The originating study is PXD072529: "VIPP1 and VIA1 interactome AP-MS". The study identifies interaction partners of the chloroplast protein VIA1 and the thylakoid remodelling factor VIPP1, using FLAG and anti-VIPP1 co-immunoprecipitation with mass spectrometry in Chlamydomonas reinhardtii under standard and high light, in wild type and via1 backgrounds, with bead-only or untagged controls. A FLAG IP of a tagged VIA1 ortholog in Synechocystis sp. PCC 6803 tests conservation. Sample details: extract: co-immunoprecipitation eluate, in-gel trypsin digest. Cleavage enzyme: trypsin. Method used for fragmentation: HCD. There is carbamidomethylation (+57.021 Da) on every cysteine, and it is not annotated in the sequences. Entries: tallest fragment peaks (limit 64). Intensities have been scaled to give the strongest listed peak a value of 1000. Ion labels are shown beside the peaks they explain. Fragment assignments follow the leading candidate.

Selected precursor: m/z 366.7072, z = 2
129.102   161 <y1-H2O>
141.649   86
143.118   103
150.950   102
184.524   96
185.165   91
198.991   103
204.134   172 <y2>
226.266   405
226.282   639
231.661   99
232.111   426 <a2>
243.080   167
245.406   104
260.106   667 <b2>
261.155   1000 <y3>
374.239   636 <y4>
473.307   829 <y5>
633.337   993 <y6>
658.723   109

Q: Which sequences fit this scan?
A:
#1 VCVIGGK | 99%